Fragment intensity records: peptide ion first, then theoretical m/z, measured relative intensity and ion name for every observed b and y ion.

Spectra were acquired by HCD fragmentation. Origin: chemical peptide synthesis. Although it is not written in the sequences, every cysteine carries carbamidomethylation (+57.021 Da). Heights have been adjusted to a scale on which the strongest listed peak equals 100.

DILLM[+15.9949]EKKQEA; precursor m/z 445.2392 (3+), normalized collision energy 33
229.1183  40 "b2"
342.2024  2 "b3"
347.1561  4 "y3"
366.6980  2 "y6++"
440.2157  48 "y7++"
475.2511  16 "y4"
496.7577  90 "y8++"
553.2997  100 "y9++"
603.3461  13 "y5"
609.8417  2 "y10++"
732.3887  17 "y6"
879.4241  20 "y7"
992.5081  3 "y8"

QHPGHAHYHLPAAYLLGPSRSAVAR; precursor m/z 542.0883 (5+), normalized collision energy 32
175.1190  15 "y1"
266.1248  8 "b2"
422.2434  21 "y8++"
450.7541  85 "y9++"
503.2936  5 "y5"
507.2962  100 "y10++"
533.2417  8 "b9++"
563.8382  49 "y11++"
589.7838  10 "b10++"
638.3101  4 "b11++"
645.3699  21 "y12++"
673.8287  4 "b12++"
680.8884  22 "y13++"
709.3472  16 "b13++"
716.4070  12 "y14++"
717.3921  7 "y20+++"
764.9333  24 "y15++"
790.8789  5 "b14++"

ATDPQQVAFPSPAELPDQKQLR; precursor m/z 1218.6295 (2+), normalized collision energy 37
175.1190  15 "y1"
288.1190  7 "b3"
288.2030  5 "y2"
416.2616  5 "y3"
513.2303  9 "b5"
544.3566  5 "y4"
641.2889  12 "b6"
647.8593  5 "y11++"
672.4152  73 "y5"
740.3574  11 "b7"
811.3945  8 "b8"
884.4948  31 "y7"
958.4629  5 "b9"
997.5789  22 "y8"
1126.6215  6 "y9"
1294.7114  23 "y11"
1381.7434  10 "y12"
1478.7961  100 "y13"
1625.8646  19 "y14"
1696.9017  27 "y15"
1795.9701  8 "y16"

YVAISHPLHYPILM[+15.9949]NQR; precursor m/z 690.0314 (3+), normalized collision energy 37
175.1190  18 "y1"
263.1390  100 "b2"
303.1775  7 "y2"
334.1761  40 "b3"
339.1736  2 "y5++"
417.2205  13 "y3"
444.2420  16 "y7++"
447.2602  2 "b4"
509.7771  4 "b9++"
525.7737  2 "y8++"
534.2922  2 "b5"
564.2559  13 "y4"
594.3032  8 "y9++"
671.3511  9 "b6"
677.3399  29 "y5"
696.3771  2 "b12++"
699.3715  9 "y11++"
768.4039  5 "b7"
790.4240  12 "y6"
811.4170  4 "y13++"
867.9590  2 "y14++"
881.4880  7 "b8"
887.4767  76 "y7"
903.4776  7 "y15++"
1018.5469  11 "b9"
1050.5400  20 "y8"
1181.6102  2 "b10"
1187.5990  9 "y9"
1300.6831  3 "y10"
1397.7358  10 "y11"

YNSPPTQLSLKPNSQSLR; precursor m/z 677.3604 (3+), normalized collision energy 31
175.1190  6 "y1"
278.1135  28 "b2"
365.1456  7 "b3"
401.2143  7 "y7++"
465.2618  2 "y8++"
565.3198  4 "y10++"
590.3256  3 "y5"
621.8619  3 "y11++"
685.8912  5 "y12++"
704.3686  3 "y6"
736.4150  11 "y13++"
784.9414  55 "y14++"
801.4213  43 "y7"
833.4678  100 "y15++"
876.9838  44 "y16++"
929.5163  10 "y8"
934.0052  9 "y17++"
1042.6003  6 "y9"
1129.6324  10 "y10"
1242.7164  4 "y11"
1370.7750  2 "y12"
1471.8228  2 "y13"
1568.8755  3 "y14"